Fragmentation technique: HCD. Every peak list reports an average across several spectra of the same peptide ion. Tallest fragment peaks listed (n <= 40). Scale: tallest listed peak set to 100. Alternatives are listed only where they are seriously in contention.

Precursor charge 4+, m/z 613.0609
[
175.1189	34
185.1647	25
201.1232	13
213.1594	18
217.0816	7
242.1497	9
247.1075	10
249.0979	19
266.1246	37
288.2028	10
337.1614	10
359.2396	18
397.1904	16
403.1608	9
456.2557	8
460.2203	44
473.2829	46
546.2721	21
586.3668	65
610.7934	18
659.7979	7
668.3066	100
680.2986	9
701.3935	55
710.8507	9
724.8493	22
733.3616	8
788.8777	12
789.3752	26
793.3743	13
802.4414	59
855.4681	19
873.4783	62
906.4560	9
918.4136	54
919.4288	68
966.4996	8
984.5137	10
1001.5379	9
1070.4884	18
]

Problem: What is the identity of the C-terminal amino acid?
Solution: Arginine (R).

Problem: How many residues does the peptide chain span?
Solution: It contains 22 residues.

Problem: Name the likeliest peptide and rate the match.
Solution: HQAYGVHLGQEDLQATDLNAIR, probability 99%

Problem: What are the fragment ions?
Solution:
- 175.12: y1
- 217.08: internal TD
- 242.15: internal LQ
- 249.10: b2-17
- 266.12: b2
- 288.20: y2
- 337.16: b3
- 359.24: y3
- 397.19: b7^2+
- 456.26: y4-17
- 473.28: y4
- 546.27: b10^2+
- 586.37: y5
- 610.79: b11^2+
- 659.80: b12-17^2+
- 668.31: b12^2+
- 701.39: y6
- 724.85: b13^2+
- 788.88: b14^2+
- 793.37: b7
- 802.44: y7
- 855.47: y8-18
- 873.48: y8
- 906.46: b8
- 966.50: y18-18^2+
- 984.51: y9-17
- 1001.54: y9

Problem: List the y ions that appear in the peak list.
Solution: y1, y2, y3, y4, y5, y6, y7, y8 and y9.